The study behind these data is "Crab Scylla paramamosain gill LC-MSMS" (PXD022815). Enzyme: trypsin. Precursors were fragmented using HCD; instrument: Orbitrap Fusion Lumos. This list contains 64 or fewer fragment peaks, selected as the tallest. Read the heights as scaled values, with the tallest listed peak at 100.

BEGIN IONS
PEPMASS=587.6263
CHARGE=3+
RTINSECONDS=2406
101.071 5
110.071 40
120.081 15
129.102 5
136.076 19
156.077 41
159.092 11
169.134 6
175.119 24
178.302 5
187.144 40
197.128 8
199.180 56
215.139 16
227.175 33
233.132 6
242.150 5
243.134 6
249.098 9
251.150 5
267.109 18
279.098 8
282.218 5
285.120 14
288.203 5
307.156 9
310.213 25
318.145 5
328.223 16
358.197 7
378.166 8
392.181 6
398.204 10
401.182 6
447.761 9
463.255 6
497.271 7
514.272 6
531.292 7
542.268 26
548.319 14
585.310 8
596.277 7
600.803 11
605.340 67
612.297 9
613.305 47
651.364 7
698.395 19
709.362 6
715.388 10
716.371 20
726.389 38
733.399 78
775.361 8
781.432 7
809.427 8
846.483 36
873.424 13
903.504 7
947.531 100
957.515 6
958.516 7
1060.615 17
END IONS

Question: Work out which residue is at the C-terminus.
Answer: H (histidine).

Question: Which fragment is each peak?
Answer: b5 = 613.305, y1 = 156.077, Imm-H = 110.071, b6 = 726.389, b4 = 542.268, Imm-Y = 136.076, a6 = 698.395, y2-H2O = 267.109, y2 = 285.120, b7 = 873.424, y3 = 398.204, y5 = 612.297, b5²⁺ = 307.156, y6 = 775.361, a5 = 585.310, internal YDV = 378.166, b7-CH4SO = 809.427, y4 = 497.271, b5-NH3 = 596.277, internal LYD = 392.181, a4 = 514.272, b6-NH3 = 709.362, a1 = 101.071

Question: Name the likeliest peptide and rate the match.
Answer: QRQEALM(ox)LYDVLEH
Estimated probability: 0.99

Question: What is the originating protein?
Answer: Tyrosinase copper-binding domain-containing protein (O3P69_015331, A0AAW0T4M2), residues 131 to 144 (shared; other genes: 5).

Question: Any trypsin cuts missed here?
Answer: After R2; 1 in total.

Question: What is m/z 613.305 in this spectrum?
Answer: The ion b5 gives the peak at m/z 613.305; it corresponds to the first 5 residues (QRQEA), charge 1+.

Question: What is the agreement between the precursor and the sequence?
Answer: Theoretical m/z 587.6260; mass error +0.4 ppm.